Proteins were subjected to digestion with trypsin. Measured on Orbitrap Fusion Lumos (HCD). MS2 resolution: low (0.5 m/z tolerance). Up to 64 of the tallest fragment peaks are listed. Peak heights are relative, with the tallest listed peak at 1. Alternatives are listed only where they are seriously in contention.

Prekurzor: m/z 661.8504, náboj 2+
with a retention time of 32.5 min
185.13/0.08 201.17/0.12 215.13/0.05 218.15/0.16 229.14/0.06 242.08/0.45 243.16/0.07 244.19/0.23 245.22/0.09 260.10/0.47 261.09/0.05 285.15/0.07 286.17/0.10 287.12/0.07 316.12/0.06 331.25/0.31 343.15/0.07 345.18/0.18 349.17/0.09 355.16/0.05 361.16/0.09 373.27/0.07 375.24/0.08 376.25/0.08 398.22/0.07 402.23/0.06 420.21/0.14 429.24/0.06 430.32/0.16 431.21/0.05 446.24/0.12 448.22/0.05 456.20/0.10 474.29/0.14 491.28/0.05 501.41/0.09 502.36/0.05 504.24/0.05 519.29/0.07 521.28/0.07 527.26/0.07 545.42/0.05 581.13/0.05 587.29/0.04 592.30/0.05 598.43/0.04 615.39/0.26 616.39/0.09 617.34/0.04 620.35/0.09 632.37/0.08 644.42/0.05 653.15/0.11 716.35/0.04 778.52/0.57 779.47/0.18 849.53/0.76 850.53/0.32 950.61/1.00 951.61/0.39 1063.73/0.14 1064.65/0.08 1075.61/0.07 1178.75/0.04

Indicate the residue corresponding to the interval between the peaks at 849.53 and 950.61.
That is a gap of 101.08, so it matches threonine (T) (residue mass 101.05).

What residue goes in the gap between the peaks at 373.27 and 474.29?
A difference of 101.02 is observed; it matches threonine (T), residue mass 101.05.

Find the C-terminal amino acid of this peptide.
It is lysine (K).

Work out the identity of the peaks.
y2: 218.15
y3: 331.25
y4: 430.32
y5: 501.41
y6: 615.39
y7: 778.52
y8: 849.53
y9: 950.61
y10: 1063.73
y11: 1178.75
b3: 260.10
b4: 373.27
b5: 474.29
b6: 545.42
y2-NH3: 201.17
y6-NH3: 598.43
b3-H2O: 242.08
b4-H2O: 355.16
b5-H2O: 456.20
b6-H2O: 527.26
a4: 345.18
a5: 446.24
precursor-H2O++: 653.15
y4 13C: 431.21
y6 13C: 616.39
y7 13C: 779.47
y8 13C: 850.53
y9 13C: 951.61
y10 13C: 1064.65

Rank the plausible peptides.
1. GSDLTAYNAVLAK | high, 99%